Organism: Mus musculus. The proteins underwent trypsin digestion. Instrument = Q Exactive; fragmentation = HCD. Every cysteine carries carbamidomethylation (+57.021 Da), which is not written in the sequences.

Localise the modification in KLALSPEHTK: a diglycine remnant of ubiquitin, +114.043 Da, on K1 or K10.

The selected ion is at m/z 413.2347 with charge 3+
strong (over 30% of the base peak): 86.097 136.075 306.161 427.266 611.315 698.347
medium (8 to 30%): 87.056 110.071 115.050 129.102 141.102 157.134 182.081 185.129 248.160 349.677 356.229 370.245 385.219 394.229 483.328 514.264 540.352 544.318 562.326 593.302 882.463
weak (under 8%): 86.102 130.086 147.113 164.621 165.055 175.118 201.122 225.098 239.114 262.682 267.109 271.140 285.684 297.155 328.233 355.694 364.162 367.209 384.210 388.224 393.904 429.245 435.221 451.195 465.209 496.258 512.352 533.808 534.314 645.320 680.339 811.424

For y5^2 at 306.161, b3 at 427.266 and y5 at 611.315, K1 gives a match and placement on K10 gives none. Localized to K1: K(+114.04)LALSPEHTK.

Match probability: 99%
Identified fragments: 86.097 immonium L/I, 110.071 immonium H, 129.102 y1-18, 130.086 y1-17, 147.113 y1, 157.134 LA-28 internal, 185.129 LA internal, 201.122 LS internal, 239.114 HT internal, 248.160 y2, 267.109 EH internal, 297.155 y5-18^2, 306.161 y5^2, 328.233 a2, 349.677 y6^2, 356.229 b2, 364.162 PEH internal, 367.209 y3-18, 385.219 y3, 427.266 b3, 451.195 SPEH internal, 465.209 PEHT internal, 512.352 a4, 514.264 y4, 540.352 b4, 593.302 y5-18, 611.315 y5, 680.339 y6-18, 698.347 y6, 811.424 y7, 882.463 y8